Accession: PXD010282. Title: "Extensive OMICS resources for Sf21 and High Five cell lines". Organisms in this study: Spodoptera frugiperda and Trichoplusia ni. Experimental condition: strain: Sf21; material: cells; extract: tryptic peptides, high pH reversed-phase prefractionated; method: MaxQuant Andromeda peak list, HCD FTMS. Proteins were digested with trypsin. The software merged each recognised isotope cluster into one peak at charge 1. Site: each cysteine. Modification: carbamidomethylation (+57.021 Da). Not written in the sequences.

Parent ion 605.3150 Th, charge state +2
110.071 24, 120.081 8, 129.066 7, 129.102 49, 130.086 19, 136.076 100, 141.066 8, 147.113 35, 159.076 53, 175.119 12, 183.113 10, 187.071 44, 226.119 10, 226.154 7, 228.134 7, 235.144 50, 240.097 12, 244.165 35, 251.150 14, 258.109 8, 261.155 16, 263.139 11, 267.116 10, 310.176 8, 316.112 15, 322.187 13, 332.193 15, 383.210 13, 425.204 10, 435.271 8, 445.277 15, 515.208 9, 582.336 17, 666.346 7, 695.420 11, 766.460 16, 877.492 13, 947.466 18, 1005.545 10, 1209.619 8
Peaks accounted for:
147.113,y1
261.155,y2
332.193,y3
445.277,y4
582.336,y5
695.420,y6
766.460,y7
187.071,b2
316.112,b3
515.208,b5
129.102,y1-H2O
130.086,y1-NH3
877.492,y8-NH3
1005.545,y9-H2O
159.076,a2
1209.619,p
240.097,int. EQ-H2O
251.150,int. LH
258.109,int. EQ
322.187,int. ALH
435.271,int. ALHL
110.071,imm. H
Matches:
1) DAEQALHLANK (99%)
Elemental formula: C51H84N16O18 | Precursor mass error: +0.4 ppm | Share of listed intensity explained: 56% | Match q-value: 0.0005 | Order taken from the database: D1-A2